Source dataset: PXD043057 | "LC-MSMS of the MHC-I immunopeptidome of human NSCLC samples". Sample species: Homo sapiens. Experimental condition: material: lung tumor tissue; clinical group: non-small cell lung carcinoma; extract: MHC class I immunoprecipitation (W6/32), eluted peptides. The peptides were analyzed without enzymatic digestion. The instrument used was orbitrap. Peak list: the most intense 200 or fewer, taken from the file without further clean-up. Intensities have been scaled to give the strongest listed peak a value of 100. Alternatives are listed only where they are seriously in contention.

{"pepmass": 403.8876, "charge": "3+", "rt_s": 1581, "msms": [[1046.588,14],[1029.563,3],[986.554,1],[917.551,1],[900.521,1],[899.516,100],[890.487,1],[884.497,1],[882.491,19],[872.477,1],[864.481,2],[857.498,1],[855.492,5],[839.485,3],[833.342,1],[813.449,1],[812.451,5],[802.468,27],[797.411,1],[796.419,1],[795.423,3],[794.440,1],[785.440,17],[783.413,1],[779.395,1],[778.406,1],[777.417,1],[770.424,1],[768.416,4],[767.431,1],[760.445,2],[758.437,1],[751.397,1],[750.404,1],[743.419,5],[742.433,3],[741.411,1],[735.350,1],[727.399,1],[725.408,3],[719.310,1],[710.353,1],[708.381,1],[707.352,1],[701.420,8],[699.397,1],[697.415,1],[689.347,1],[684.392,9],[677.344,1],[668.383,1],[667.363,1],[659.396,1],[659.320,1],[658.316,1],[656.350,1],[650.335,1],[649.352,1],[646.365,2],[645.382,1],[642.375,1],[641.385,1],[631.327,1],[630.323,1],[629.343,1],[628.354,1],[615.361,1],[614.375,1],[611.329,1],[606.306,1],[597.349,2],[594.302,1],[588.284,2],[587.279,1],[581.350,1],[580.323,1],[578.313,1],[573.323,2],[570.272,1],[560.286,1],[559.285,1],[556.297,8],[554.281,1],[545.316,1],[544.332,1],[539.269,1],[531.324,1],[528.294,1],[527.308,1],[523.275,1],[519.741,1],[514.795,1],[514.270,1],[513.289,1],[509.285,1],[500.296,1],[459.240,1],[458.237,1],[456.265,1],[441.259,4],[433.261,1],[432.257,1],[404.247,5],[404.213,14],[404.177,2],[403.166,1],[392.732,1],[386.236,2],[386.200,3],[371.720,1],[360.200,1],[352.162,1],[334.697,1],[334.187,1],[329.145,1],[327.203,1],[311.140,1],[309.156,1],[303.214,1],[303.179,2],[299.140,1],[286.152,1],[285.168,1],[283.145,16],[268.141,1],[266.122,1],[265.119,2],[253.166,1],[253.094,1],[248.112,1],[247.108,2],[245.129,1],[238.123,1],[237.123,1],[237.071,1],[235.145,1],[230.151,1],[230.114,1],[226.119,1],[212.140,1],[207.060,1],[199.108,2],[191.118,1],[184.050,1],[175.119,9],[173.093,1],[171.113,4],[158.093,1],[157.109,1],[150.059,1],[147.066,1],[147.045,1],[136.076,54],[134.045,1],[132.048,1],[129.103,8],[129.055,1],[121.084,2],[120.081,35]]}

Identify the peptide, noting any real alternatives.
YFPTKNRQR [high, 99%]

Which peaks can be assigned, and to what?
899.516 -> y_7; 136.076 -> imm Y; 120.081 -> imm F; 802.468 -> y_6; 882.491 -> y_7-NH3; 785.440 -> y_6-NH3; 283.145 -> a_2; 1046.588 -> y_8; 175.119 -> y_1; 684.392 -> y_5-NH3; 701.420 -> y_5; 556.297 -> y_4-NH3; 441.259 -> y_7-H2O++; 171.113 -> internal PT-CO; 1029.563 -> y_8-NH3; 725.408 -> internal PTKNRQ; 573.323 -> y_4; 121.084 -> imm F 13C; 303.179 -> y_2; 597.349 -> internal PTKNR; 199.108 -> internal PT; 392.732 -> y_6-H2O++; 900.521 -> y_7 13C; 230.151 -> internal TK; 158.093 -> y_1-NH3; 157.109 -> y_1-H2O; 311.140 -> b_2; 286.152 -> y_2-NH3; 285.168 -> y_2-H2O; 514.795 -> y_8-H2O++; 327.203 -> internal PTK; 245.129 -> internal FP; 212.140 -> internal TK-H2O; 500.296 -> internal TKNR; 527.308 -> internal KNRQ

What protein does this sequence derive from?
Inactive glycosyltransferase 25 family member 3 (CERCAM, Q5T4B2), residues 196 to 204.

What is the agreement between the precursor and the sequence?
Calc. m/z 403.8878, error -0.4 ppm.

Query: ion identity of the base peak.
The peak at m/z 899.516 is assigned to y_7, which represents the last 7 residues (PTKNRQR), charge 1+.

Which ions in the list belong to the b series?
b2.